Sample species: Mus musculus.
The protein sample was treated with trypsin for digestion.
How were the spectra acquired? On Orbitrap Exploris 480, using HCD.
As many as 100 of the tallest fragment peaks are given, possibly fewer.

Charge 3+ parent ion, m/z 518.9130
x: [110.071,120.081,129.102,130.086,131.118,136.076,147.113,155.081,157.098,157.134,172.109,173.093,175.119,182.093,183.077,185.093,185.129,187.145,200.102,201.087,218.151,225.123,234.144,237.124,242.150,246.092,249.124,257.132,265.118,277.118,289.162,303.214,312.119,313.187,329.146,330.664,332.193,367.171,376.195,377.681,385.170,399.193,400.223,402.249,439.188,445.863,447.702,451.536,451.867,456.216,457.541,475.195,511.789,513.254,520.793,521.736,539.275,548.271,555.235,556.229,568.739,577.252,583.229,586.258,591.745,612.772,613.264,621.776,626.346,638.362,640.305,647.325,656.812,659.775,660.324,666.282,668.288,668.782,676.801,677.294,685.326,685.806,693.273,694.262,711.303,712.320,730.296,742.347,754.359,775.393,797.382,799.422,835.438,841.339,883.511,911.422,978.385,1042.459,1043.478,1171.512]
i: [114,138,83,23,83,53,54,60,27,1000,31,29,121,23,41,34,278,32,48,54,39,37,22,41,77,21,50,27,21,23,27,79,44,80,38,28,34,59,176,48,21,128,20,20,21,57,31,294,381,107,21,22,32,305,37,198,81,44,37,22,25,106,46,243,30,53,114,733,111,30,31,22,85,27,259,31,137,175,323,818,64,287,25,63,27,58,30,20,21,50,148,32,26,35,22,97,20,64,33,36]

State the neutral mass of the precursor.
1553.717 Da, found by subtracting 1.00728 from the m/z and multiplying the difference by 3.

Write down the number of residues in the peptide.
It contains 13 residues.

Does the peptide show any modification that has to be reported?
None to report.

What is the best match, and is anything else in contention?
ALQAEMNHFHSNR
Posterior probability: 0.99

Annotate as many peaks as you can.
y1 = 175.119 | y2 = 289.162 | y3 = 376.195 | y4 = 513.254 | y4^2 = 257.132 | y5 = 660.324 | y5^2 = 330.664 | y6 = 797.382 | y6^2 = 399.193 | y7 = 911.422 | y7^2 = 456.216 | y9 = 1171.512 | y9^2 = 586.258 | y10^2 = 621.776 | y11^2 = 685.806 | y11^3 = 457.541 | y12^2 = 742.347 | b2 = 185.129 | b3 = 313.187 | y7-NH3^2 = 447.702 | y9-H2O^2 = 577.252 | y10-H2O^2 = 612.772 | y10-NH3^2 = 613.264 | y11-H2O^2 = 676.801 | y11-NH3^2 = 677.294 | a2 = 157.134 | int QA-CO = 172.109 | int AE-CO = 173.093 | int AE-H2O = 183.077 | int QA = 200.102 | int AE = 201.087 | int LQ = 242.150 | int MN = 246.092 | int QAE = 329.146 | immonium H = 110.071 | immonium F = 120.081